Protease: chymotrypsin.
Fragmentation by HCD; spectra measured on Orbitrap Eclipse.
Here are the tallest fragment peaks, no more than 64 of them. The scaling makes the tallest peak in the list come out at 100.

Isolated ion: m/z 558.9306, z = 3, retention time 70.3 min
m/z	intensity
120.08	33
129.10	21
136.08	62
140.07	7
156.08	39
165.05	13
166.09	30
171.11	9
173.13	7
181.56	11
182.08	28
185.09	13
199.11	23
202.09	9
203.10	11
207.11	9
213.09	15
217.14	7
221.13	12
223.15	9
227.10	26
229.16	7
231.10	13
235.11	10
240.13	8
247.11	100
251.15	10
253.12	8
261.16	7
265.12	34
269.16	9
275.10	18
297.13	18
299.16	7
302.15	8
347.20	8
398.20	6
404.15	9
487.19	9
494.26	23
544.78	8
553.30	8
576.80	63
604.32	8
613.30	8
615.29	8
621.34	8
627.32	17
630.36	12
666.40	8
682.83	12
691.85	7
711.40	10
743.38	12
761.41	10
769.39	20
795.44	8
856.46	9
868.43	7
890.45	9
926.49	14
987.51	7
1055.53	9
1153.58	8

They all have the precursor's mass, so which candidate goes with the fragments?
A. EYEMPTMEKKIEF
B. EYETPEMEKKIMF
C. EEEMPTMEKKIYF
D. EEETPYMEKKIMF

B, i.e. EYETPEMEKKIMF. The counts of b and y ions that match are 3 for A, 9 for B, 1 for C and 5 for D.

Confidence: 0.99
Assigned peaks: {"120.08": "immonium F", "136.08": "immonium Y", "166.09": "y1", "265.12": "a2", "275.10": "b2-H2O", "297.13": "y2", "404.15": "b3-H2O", "487.19": "internal-PEME", "576.80": "y9++", "627.32": "y10++", "666.40": "y5", "682.83": "y11-H2O++", "691.85": "y11++", "795.44": "y6", "926.49": "y7", "1055.53": "y8"}